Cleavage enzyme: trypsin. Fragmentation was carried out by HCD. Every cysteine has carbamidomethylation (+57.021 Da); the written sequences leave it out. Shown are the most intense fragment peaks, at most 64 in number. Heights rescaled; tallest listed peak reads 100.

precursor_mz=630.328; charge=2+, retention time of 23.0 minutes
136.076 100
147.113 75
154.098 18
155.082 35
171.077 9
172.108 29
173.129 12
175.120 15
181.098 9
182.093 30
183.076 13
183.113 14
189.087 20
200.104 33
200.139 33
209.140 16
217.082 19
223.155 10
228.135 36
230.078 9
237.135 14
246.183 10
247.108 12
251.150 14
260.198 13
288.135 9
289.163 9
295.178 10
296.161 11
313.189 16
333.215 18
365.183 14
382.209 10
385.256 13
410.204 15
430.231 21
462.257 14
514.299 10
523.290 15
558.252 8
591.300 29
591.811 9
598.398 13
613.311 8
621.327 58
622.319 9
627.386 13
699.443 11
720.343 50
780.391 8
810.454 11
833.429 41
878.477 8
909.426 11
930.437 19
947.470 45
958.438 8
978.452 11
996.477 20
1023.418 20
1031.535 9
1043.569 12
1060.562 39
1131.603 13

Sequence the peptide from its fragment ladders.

The precursor ion (m/z 630.328, charge 2+) has a neutral mass of 1258.641 Da.

We read the y series from the C-terminus, starting from water plus a proton (19.018):
y1 147.113: +128.095 = K
y2 246.183: +99.070 = V
y3 333.215: +87.032 = S
y4 462.257: +129.042 = E
y5 591.300: +129.043 = E
y6 720.343: +129.043 = E
y7 833.429: +113.086 = L/I
y8 947.470: +114.041 = N
y9 1060.562: +113.092 = L/I
y10 1131.603: +71.041 = A
Whole peptide (MH+) minus the last y ion: 128.05 = Q

In the b series, reading runs from the N-terminus and begins at a proton (1.007):
b2 200.104: +199.097 = a gap that fits A + Q (order open)
b3 313.189: +113.085 = L/I

Answer: the peptide is QALNLEEESVK, with calculated mass 1258.640 Da. Telling L from I takes more than these masses.

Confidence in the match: almost certain
Interpreted peaks:
147.11: y1 +K
246.18: y2 +V
333.22: y3 +S
462.26: y4 +E
591.30: y5 +E
720.34: y6 +E
833.43: y7 +L
947.47: y8 +N
1060.56: y9 +L
1131.60: y10 +A
200.10: b2 +QA
313.19: b3 +L
930.44: y8-NH3
182.09: b2-H2O
183.08: b2-NH3
295.18: b3-H2O
296.16: b3-NH3
410.20: b4-NH3
523.29: b5-NH3
780.39: b7-H2O
909.43: b8-H2O
172.11: a2
621.33: precursor-H2O++
189.09: int. ES-CO
200.14: int. LN-CO
217.08: int. ES
228.14: int. LN